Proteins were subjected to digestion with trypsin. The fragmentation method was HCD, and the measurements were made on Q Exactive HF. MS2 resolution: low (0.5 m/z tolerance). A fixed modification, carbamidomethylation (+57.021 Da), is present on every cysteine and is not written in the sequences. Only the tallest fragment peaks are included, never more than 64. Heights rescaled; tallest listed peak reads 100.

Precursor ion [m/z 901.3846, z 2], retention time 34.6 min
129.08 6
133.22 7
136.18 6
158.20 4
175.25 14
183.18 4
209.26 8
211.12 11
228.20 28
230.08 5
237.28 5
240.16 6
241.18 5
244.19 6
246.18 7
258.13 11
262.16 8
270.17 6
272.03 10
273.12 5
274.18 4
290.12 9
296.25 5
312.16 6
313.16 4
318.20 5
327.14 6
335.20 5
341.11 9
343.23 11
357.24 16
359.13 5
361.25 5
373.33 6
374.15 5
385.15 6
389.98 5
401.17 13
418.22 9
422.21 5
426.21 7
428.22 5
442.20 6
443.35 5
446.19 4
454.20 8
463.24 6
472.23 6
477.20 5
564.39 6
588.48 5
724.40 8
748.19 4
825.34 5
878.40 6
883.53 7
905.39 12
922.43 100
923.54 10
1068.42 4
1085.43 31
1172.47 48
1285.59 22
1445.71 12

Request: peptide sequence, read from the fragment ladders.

Precursor: m/z 901.3846; charge: 2+; neutral mass: 1800.755 Da.

The y ions, taken from the C-terminus, build up from water plus a proton (19.018):
y1 175.25: +156.23 = R
y2 335.20: +159.95 = C(+57.02)
y3 463.24: +128.04 = K/Q
y4 564.39: +101.15 = T
y5 724.40: +160.01 = C(+57.02)
y6 825.34: +100.94 = T
y7 922.43: +97.09 = P
y8 1085.43: +163.00 = Y
y9 1172.47: +87.04 = S
y10 1285.59: +113.12 = L/I
y11 1445.71: +160.12 = C(+57.02)
Beyond the last y ion, up to the whole peptide (MH+): 356.05 = a gap that this step does not resolve

Reading the b ions from the N-terminus, with a proton (1.007) as the start:
b2 228.20: +227.19 = a mass that would fit A + R, or K/Q + V, or L/I + N
b3 357.24: +129.04 = E

Partial sequence: <gap 227.19>ECLSYPTCT(K/Q)CR. Read L as L or I.

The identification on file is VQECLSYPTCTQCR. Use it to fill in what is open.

- VQ: calculated 227.127, observed 227.19
Calculated mass 1800.759 Da; observed 1800.755 Da.

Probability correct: 99%
Peak assignments: 175.25 is y_1 | 335.20 is y_2 | 463.24 is y_3 | 564.39 is y_4 | 724.40 is y_5 | 825.34 is y_6 | 922.43 is y_7 | 1085.43 is y_8 | 1172.47 is y_9 | 1285.59 is y_10 | 1445.71 is y_11 | 228.20 is b_2 | 357.24 is b_3 | 158.20 is y_1-NH3 | 318.20 is y_2-NH3 | 446.19 is y_3-NH3 | 905.39 is y_7-NH3 | 1068.42 is y_8-NH3 | 211.12 is b_2-NH3 | 136.18 is imm Y | 923.54 is y_7 M+1